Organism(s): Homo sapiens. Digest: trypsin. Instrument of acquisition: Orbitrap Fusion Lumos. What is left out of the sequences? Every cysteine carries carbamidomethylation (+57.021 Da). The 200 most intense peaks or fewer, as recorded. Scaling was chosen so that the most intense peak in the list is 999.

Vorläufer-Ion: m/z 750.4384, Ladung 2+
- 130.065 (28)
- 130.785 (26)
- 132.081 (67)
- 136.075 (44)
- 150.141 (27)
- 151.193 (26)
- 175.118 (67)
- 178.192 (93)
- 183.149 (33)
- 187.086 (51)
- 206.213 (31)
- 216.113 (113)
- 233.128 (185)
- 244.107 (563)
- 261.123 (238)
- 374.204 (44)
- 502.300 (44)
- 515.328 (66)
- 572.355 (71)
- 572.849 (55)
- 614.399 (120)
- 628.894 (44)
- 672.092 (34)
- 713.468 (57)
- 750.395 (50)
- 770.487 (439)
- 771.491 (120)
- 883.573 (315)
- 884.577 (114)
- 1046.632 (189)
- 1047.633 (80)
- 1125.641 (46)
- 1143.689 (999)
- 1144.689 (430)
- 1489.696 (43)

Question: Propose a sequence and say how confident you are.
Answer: GWLPYLGVVLNLR, 0.99

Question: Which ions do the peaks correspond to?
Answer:
1143.689 → y10+
244.107 → b2+
770.487 → y7+
1144.689 → y10+ isotope
883.573 → y8+
261.123 → int PY
1046.632 → y9+
233.128 → int PY-CO
771.491 → y7+ isotope
614.399 → y5+
884.577 → y8+ isotope
216.113 → a2+
1047.633 → y9+ isotope
572.355 → y10++
175.118 → y1+
515.328 → y4+
713.468 → y6+
628.894 → y11++
136.075 → imm. Y

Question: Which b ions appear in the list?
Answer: b2.

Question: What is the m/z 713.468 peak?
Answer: At m/z 713.468: y6+, corresponding to the last 6 residues (VVLNLR), charge 1+.

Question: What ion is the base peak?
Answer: m/z 1143.689 is due to y10+, that is, the last 10 residues (PYLGVVLNLR), charge 1+.

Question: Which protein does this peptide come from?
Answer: Cytochrome P450 7B1 (CYP7B1, O75881), residues 51 to 63.